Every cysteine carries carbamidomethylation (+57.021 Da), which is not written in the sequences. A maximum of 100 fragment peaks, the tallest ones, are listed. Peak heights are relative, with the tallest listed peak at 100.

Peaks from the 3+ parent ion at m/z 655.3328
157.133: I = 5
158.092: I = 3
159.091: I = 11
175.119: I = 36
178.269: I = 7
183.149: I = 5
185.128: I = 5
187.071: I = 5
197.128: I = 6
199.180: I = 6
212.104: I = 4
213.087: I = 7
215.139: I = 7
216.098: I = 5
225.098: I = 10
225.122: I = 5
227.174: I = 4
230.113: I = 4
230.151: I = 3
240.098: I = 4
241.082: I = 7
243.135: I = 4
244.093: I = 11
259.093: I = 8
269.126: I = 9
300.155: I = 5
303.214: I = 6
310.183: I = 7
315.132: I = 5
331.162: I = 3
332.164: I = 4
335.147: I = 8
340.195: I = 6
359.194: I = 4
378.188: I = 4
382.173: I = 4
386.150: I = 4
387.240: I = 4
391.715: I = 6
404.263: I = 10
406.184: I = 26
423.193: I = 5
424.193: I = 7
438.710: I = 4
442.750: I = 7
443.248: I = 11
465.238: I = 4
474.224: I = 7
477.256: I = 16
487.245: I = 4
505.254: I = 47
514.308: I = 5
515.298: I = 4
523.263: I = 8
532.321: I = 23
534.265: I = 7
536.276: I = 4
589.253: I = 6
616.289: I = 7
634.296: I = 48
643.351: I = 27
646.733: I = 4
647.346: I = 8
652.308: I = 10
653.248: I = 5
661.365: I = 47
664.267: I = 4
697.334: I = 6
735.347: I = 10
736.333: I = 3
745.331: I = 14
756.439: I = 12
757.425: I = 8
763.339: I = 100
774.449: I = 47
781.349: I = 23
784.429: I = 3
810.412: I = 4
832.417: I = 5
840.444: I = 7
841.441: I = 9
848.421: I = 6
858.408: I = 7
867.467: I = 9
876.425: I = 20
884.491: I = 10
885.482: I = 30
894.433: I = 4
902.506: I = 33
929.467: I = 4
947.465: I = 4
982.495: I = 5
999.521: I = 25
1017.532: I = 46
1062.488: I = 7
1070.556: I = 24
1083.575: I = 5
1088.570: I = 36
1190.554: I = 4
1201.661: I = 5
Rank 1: unknown
Measured neutral mass: 1962.977 Da

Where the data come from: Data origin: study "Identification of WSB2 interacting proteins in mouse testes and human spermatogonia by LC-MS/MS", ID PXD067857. The study covers Homo sapiens and Mus musculus. Recorded for this sample: material: testis lysate; treatment: anti-WSB2 pull-down. The peptides result from digestion with trypsin. The spectra were recorded on Orbitrap Fusion Lumos. Where isotope peaks gave a fragment's charge, it was converted to its singly charged m/z.